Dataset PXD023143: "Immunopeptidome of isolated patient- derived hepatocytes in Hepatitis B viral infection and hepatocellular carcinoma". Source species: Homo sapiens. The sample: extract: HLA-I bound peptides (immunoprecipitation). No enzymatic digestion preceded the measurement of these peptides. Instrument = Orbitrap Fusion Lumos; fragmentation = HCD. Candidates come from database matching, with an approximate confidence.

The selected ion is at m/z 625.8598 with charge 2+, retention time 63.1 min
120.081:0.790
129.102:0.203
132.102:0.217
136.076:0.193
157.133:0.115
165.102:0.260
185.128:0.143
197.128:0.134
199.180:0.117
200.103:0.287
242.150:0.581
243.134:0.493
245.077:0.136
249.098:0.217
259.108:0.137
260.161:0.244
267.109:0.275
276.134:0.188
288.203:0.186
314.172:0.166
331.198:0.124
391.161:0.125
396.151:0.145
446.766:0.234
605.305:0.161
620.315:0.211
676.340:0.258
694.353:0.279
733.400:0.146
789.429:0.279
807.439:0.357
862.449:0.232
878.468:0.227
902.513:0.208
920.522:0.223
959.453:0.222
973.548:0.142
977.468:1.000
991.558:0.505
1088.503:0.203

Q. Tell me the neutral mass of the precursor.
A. Computed: 1249.705 Da. Method: (m/z − 1.00728) × 2.

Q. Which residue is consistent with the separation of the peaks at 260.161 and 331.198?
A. The spacing of 71.037 matches alanine (A), whose residue mass is 71.037.

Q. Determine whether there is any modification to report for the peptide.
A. No, there is none to report.

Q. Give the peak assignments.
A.
* 132.102 = y1
* 157.133 = internal AI-CO
* 185.128 = internal AI
* 200.103 = internal AQ
* 242.150 = y2-H2O
* 243.134 = y2-NH3
* 249.098 = b2-H2O
* 260.161 = y2
* 267.109 = b2
* 314.172 = y3-NH3
* 331.198 = y3
* 396.151 = b3
* 605.305 = b5-H2O
* 676.340 = b6-H2O
* 694.353 = b6
* 789.429 = b7-H2O
* 807.439 = b7
* 902.513 = b8-H2O
* 920.522 = b8
* 973.548 = b9-H2O
* 991.558 = b9

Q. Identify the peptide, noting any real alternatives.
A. EHEKVAILAQL
ID confidence: 99%

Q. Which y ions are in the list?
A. y1, y2 and y3.

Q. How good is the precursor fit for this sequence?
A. That is an error of +1.6 ppm, since the calculated m/z is 625.8588.

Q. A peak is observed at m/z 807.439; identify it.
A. At m/z 807.439 the ion is b7, which denotes the first 7 residues (EHEKVAI), charge 1+.

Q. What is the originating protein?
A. Coiled-coil domain-containing protein 97 (CCDC97, Q96F63), residues 89 to 99.